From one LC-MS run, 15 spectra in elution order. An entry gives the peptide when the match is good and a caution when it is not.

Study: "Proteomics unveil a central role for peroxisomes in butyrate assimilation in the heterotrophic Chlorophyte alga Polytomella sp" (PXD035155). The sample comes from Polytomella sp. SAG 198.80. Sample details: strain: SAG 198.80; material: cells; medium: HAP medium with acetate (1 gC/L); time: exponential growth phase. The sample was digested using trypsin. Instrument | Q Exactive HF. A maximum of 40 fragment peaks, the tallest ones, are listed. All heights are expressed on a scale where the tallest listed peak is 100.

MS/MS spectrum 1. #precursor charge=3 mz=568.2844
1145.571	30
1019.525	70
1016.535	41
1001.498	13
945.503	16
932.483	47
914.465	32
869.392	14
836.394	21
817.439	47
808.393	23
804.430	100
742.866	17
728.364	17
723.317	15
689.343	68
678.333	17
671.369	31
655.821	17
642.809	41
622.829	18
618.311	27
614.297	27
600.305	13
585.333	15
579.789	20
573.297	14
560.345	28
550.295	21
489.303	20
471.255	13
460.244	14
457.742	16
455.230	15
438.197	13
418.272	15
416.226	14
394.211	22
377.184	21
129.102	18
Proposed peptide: AQEEVEAQKAAEEAAK with an M+1 precursor
P(correct): 0.98
Formula: C70H116N20O29
Backbone bonds with an ion: 8 of 15
Peak labels:
m/z 129.10: y1-H2O
m/z 573.30: y11²⁺
m/z 600.31: y6-H2O
m/z 618.31: y6
m/z 622.83: y12²⁺
m/z 642.81: b12²⁺
m/z 678.33: y13-H2O²⁺
m/z 689.34: y7
m/z 742.87: y14-H2O²⁺
m/z 817.44: y8
m/z 945.50: y9
m/z 1016.54: y10
m/z 1145.57: y11

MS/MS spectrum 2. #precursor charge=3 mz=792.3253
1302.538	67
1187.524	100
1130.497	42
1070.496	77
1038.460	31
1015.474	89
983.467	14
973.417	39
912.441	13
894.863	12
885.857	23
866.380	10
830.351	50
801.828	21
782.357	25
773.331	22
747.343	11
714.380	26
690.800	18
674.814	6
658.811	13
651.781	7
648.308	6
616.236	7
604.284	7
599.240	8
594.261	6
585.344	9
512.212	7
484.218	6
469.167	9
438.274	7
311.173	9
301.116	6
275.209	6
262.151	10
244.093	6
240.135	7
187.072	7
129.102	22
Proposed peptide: GVGGGEEEGGGGEDGDGEDEFYKK with an M+1 precursor
P(correct): 0.99
Formula: C97H140N26O44
Backbone bonds with an ion: 12 of 23
Peak labels:
m/z 129.10: a2
m/z 187.07: int GE
m/z 244.09: int GGE
m/z 275.21: y2
m/z 301.12: int GGGE
m/z 438.27: y3
m/z 585.34: y4
m/z 594.26: y10²⁺
m/z 651.78: y11²⁺
m/z 714.38: y5
m/z 773.33: y14²⁺
m/z 801.83: y15²⁺
m/z 830.35: y16²⁺
m/z 885.86: y17-H2O²⁺
m/z 894.86: y17²⁺
m/z 1015.47: y8
m/z 1130.50: y9
m/z 1187.52: y10
m/z 1302.54: y11

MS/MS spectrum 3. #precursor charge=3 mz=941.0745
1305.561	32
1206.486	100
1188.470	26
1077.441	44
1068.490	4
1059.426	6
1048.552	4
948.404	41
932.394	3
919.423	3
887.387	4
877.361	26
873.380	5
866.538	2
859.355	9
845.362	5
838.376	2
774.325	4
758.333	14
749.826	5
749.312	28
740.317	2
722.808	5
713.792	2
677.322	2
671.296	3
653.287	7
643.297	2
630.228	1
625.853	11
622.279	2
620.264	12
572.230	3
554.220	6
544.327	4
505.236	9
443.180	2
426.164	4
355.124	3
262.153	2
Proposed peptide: EGEGAQVSKAEEDNAVEEAQEDNESR with an M+1 precursor
P(correct): 0.98
Formula: C110H174N34O53
Backbone bonds with an ion: 14 of 25
Peak labels:
m/z 262.15: y2
m/z 355.12: b4-H2O
m/z 426.16: b5-H2O
m/z 505.24: y4
m/z 554.22: b6-H2O
m/z 572.23: b6
m/z 620.26: y5
m/z 653.29: y11²⁺
m/z 671.30: b7
m/z 722.81: b14²⁺
m/z 740.32: b8-H2O
m/z 749.31: y6
m/z 749.83: b15-NH3²⁺
m/z 758.33: b8
m/z 859.36: y7-H2O
m/z 877.36: y7
m/z 932.39: y16²⁺
m/z 948.40: y8
m/z 1059.43: y9-H2O
m/z 1068.49: b11-H2O
m/z 1077.44: y9
m/z 1188.47: y10-H2O
m/z 1206.49: y10
m/z 1305.56: y11

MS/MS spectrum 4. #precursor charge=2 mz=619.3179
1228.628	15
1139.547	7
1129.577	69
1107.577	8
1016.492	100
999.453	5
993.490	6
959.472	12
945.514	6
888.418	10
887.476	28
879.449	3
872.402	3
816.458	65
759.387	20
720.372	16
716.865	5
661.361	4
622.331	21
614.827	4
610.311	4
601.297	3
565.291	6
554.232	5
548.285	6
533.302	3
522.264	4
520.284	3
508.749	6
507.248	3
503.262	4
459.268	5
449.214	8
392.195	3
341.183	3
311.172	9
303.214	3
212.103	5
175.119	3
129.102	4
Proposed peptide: GAGYAPSVASTVR with an M+2 precursor
P(correct): 0.50
Peak labels:
m/z 175.12: y1
m/z 533.30: y5
m/z 816.46: y8
m/z 1107.58: y11

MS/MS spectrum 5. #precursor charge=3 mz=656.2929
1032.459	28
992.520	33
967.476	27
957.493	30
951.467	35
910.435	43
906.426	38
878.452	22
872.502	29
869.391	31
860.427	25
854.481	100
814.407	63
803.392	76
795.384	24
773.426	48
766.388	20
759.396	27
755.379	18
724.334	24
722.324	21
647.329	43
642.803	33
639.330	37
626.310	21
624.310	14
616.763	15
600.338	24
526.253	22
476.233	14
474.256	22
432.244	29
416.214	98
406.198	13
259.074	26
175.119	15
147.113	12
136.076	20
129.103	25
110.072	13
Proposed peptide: EM[Oxidation]LEYFADHGNVQPGDK with an M+1 precursor
P(correct): 0.90
Formula: C85H124N22O30S
Backbone bonds with an ion: 6 of 16
Peak labels:
m/z 110.07: immonium H
m/z 129.10: y1-H2O
m/z 136.08: immonium Y
m/z 147.11: y1
m/z 259.07: b2-H2O
m/z 406.20: int LEY
m/z 416.21: y4
m/z 476.23: y9²⁺
m/z 626.31: y6-NH3
m/z 642.80: y12²⁺
m/z 724.33: y13²⁺
m/z 814.41: y8
m/z 951.47: y9

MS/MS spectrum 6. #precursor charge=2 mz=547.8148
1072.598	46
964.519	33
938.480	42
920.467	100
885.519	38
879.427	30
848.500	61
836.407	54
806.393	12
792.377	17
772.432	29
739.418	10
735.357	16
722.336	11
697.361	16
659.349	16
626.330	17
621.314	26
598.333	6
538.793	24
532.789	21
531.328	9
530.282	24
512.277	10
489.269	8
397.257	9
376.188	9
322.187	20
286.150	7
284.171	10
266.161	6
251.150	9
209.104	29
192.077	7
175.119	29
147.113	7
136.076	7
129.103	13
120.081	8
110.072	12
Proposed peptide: AHLLFDLHK with an M+1 precursor
P(correct): 0.99
Formula: C52H80N14O12
Backbone bonds with an ion: 7 of 8
Peak labels:
m/z 110.07: immonium H
m/z 120.08: immonium F
m/z 129.10: y1-H2O
m/z 147.11: y1
m/z 209.10: b2
m/z 266.16: y2-H2O
m/z 284.17: y2
m/z 322.19: b3
m/z 376.19: int LFD
m/z 397.26: y3
m/z 489.27: int LLFD
m/z 512.28: y4
m/z 538.79: prec-NH3²⁺
m/z 659.35: y5
m/z 697.36: b6
m/z 772.43: y6
m/z 885.52: y7

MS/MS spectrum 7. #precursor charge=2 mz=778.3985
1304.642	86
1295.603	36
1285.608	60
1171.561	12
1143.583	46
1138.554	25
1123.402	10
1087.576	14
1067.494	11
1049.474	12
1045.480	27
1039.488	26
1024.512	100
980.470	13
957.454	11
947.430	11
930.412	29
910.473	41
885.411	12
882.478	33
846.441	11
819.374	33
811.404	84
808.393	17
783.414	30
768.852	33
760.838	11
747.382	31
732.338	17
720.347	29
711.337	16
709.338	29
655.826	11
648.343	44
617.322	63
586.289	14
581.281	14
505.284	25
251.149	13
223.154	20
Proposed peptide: HIC[Carbamidomethyl]GLQVGDSLDLK with an M+1 precursor
P(correct): 0.99
Formula: C66H111N19O22S
Backbone bonds with an ion: 8 of 13
Peak labels:
m/z 223.15: a2
m/z 251.15: b2
m/z 581.28: b5
m/z 709.34: b6
m/z 747.38: y7
m/z 808.39: b7
m/z 846.44: y8
m/z 980.47: b9
m/z 1039.49: a10
m/z 1049.47: b10-H2O
m/z 1067.49: b10
m/z 1087.58: y10
m/z 1295.60: b12
m/z 1304.64: y12

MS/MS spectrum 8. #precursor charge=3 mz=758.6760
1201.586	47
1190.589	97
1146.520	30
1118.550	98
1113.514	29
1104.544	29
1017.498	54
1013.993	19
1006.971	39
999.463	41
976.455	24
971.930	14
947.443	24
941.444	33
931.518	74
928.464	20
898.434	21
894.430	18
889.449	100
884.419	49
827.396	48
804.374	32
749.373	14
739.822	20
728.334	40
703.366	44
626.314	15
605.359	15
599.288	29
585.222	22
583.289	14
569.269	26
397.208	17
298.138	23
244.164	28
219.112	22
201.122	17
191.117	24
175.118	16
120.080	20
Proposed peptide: AFIEGGSHNTNFDGVC[Propionamide]FYPK
P(correct): 0.35
Peak labels:
m/z 120.08: immonium F
m/z 191.12: a2
m/z 219.11: b2
m/z 244.16: y2
m/z 728.33: y5
m/z 827.40: y6
m/z 884.42: y7
m/z 971.93: y17²⁺
m/z 999.46: y8
m/z 1146.52: y9

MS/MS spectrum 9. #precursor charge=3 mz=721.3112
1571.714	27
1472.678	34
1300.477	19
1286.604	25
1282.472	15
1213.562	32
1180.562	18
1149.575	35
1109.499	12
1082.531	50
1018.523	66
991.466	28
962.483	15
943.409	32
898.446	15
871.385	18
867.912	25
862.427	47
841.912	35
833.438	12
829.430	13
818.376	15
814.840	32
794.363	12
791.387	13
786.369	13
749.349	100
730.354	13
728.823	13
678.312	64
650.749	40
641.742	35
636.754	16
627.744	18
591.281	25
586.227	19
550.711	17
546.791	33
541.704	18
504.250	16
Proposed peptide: EFGSIGDIENAEIASSGGQSR, carrying a calcium ion in place of two protons (+37.947 Da) at an undetermined site
P(correct): 0.40
Peak labels:
m/z 504.25: y5
m/z 591.28: b6
m/z 678.31: y7
m/z 749.35: y8
m/z 814.84: y16²⁺
m/z 862.43: y9
m/z 871.39: y17²⁺
m/z 943.41: y19²⁺
m/z 991.47: y10
m/z 1282.47: b12-H2O
m/z 1300.48: b12

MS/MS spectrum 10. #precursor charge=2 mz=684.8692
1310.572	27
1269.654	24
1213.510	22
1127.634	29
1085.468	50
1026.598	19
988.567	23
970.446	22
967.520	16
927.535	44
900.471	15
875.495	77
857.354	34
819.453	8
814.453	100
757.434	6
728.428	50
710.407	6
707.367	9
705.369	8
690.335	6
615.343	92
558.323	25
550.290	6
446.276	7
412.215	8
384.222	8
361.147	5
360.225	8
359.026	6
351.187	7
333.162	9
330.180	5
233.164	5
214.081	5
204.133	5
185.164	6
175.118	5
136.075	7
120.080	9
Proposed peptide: GSSFLFLGPTGVGK with an M+2 precursor
P(correct): 0.99
Formula: C64H99N15O18
Backbone bonds with an ion: 6 of 13
Peak labels:
m/z 120.08: immonium F
m/z 204.13: y2
m/z 214.08: b3-H2O
m/z 360.23: y4
m/z 361.15: b4-H2O
m/z 412.22: int PTGVG
m/z 558.32: y6
m/z 615.34: y7
m/z 728.43: y8
m/z 875.50: y9

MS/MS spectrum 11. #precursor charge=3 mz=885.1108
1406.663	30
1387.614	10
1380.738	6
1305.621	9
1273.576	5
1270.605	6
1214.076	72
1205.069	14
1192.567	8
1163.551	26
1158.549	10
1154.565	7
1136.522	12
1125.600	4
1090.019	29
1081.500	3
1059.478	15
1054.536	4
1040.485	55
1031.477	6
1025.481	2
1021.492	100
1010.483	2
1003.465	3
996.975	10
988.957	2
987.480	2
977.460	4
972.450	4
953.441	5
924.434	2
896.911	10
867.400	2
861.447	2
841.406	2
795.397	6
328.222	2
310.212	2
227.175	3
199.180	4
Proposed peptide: unidentified

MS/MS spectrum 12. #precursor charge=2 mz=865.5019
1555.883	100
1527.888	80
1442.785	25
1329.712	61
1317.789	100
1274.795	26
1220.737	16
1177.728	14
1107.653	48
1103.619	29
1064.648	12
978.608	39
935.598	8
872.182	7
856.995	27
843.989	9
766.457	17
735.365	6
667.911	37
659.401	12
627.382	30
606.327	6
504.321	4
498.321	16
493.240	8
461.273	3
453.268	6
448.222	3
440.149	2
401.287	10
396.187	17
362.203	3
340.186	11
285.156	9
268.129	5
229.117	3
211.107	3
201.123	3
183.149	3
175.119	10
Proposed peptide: LN[Ammonia-loss]GQPLELVRPELLR
P(correct): 0.50
Not ruled out: LNGQ[Ammonia-loss]PLELVRPELLR, 0.20
Too few site-determining ions to place the modification firmly.
Peak labels (top candidate):
m/z 175.12: y1
m/z 211.11: b2
m/z 268.13: b3
m/z 340.19: int PLE
m/z 396.19: b4
m/z 401.29: y3
m/z 453.27: int PLEL
m/z 493.24: b5
m/z 498.32: y8²⁺
m/z 606.33: b6
m/z 627.38: y5
m/z 659.40: y11-NH3²⁺
m/z 667.91: y11²⁺
m/z 735.37: b7
m/z 766.46: y6-NH3
m/z 857.00: prec-NH3²⁺
m/z 978.61: y8-NH3
m/z 1103.62: b10
m/z 1107.65: y9-NH3
m/z 1220.74: y10-NH3
m/z 1317.79: y11-NH3
m/z 1329.71: b12
m/z 1527.89: a14
m/z 1555.88: b14

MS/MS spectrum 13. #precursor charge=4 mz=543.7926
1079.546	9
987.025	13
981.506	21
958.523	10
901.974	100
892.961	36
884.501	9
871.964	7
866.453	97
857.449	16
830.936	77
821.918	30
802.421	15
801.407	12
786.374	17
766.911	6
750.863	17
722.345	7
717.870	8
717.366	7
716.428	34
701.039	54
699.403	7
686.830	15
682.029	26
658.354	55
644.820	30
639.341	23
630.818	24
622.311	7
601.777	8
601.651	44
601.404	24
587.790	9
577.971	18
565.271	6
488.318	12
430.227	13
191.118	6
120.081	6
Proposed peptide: AGAGLAAGAVGALVGNPADLSLIR and a potassium ion in place of a proton (+37.956 Da), position not fixed by the fragments
P(correct): 0.40
Peak labels:
m/z 488.32: y4
m/z 587.79: y11-H2O²⁺
m/z 601.40: y5
m/z 644.82: y12-NH3²⁺
m/z 717.37: y14²⁺
m/z 717.87: y14²⁺ isotope
m/z 766.91: y15²⁺
m/z 802.42: y16²⁺
m/z 821.92: y17-H2O²⁺
m/z 830.94: y17²⁺
m/z 857.45: y18-H2O²⁺
m/z 866.45: y18²⁺
m/z 892.96: y19-H2O²⁺
m/z 901.97: y19²⁺
m/z 958.52: y20²⁺
m/z 987.03: y21²⁺

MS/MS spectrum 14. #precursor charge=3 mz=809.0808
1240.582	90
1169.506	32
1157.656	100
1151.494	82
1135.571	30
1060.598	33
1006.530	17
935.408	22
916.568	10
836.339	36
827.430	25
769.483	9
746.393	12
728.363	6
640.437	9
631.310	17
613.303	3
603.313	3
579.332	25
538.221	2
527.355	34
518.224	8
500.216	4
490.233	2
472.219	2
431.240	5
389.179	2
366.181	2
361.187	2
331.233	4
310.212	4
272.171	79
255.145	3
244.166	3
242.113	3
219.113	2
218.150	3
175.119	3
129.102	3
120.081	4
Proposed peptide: GVAENDIDVFSVPGSFELPVIAK, carrying a sodium ion in place of a proton (+21.982 Da) at an undetermined site
P(correct): 0.90
Peak labels:
m/z 120.08: immonium F
m/z 129.10: a2
m/z 218.15: y2
m/z 242.11: int PGS
m/z 310.21: int LPV
m/z 331.23: y3
m/z 389.18: int PGSF
m/z 518.22: int PGSFE
m/z 527.36: y5
m/z 579.33: y11²⁺
m/z 631.31: int PGSFEL
m/z 640.44: y6
m/z 769.48: y7
m/z 836.34: b8
m/z 935.41: b9
m/z 1060.60: y10
m/z 1151.49: b11-H2O
m/z 1157.66: y11
m/z 1169.51: b11

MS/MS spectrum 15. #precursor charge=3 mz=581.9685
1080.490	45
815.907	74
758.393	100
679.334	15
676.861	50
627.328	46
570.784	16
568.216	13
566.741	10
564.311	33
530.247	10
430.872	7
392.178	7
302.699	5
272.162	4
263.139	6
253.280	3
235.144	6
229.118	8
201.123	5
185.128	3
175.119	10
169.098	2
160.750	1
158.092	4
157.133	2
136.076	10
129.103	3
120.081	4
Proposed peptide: LDYVLALSPADFLER with a sodium ion in place of a proton (+21.982 Da); the site is not settled
P(correct): 0.90
Peak labels:
m/z 120.08: immonium F
m/z 136.08: immonium Y
m/z 157.13: int LA-CO
m/z 158.09: y1-NH3
m/z 169.10: int PA
m/z 175.12: y1
m/z 185.13: int LA
m/z 201.12: a2
m/z 229.12: b2
m/z 235.14: int YV-CO
m/z 263.14: int YV
m/z 272.16: int ALS
m/z 392.18: b3
m/z 564.31: y4
m/z 570.78: y10²⁺
m/z 627.33: y11²⁺
m/z 676.86: y12²⁺
m/z 758.39: y13²⁺
m/z 815.91: y14²⁺